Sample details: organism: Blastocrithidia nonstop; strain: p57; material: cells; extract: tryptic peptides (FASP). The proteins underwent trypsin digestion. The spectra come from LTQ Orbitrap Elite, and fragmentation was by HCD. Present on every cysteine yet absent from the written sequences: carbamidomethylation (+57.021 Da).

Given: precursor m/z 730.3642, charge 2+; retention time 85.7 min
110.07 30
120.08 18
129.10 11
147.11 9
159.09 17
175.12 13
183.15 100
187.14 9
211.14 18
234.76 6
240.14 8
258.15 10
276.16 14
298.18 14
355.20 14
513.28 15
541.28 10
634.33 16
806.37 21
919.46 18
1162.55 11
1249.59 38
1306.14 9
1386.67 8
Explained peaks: 147.11 is y(1), 276.16 is y(2), 634.33 is y(5), 806.37 is y(7), 919.46 is y(8), 1162.55 is y(10), 1249.59 is y(11), 211.14 is b(2), 298.18 is b(3), 355.20 is b(4), 541.28 is b(5), 129.10 is y(1)-H2O, 258.15 is y(2)-H2O, 183.15 is a(2), 513.28 is a(5), 159.09 is imm. W
Candidate: PISGWLGDNMIEK
Certainty: 99%
Other candidates: nothing close
Mods: none
Formula: C65H102N16O20S
Precursor error: -2.6 ppm
Share of listed intensity explained: 77%
Bonds covered: 8 of 12
Order not shown by the fragments: P1-I2, G7-D8, N9-I11